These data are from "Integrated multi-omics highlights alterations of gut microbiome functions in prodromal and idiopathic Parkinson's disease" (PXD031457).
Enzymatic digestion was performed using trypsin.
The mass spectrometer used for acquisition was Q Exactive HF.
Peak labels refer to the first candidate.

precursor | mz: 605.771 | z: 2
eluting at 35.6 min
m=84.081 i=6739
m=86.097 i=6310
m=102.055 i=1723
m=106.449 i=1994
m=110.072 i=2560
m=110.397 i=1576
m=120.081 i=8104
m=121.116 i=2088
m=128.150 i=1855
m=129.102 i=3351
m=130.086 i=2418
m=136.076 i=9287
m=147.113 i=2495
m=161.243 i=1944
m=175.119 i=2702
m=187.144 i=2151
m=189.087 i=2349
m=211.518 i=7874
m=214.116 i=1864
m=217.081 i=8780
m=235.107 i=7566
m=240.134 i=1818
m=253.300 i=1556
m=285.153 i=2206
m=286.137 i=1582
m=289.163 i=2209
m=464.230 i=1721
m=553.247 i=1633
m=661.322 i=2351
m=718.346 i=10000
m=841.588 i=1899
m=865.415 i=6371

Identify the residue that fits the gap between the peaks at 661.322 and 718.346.
Observed 57.024, residue mass 57.021, matched to glycine (G).

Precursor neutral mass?
Using (m/z − 1.00728) × 2, the mass is 1209.527 Da.

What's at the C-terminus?
Arginine, symbol R.

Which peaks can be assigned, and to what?
| m/z | ion |
|---|---|
| 175.12 | y1 |
| 289.16 | y2 |
| 661.32 | y6 |
| 718.35 | y7 |
| 865.42 | y8 |
| 217.08 | b2 |
| 189.09 | a2 |
| 102.06 | E immonium |
| 120.08 | F immonium |

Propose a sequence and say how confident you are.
{"TDEFGGSVENR": "99%"}

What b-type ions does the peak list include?
b2.

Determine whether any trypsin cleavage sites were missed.
Missed sites: 0.

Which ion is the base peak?
The ion at m/z 718.346 is y7, corresponding to the last 7 residues (GGSVENR), charge 1+.

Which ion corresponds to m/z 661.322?
m/z 661.322 represents y6, namely the last 6 residues (GSVENR), charge 1+.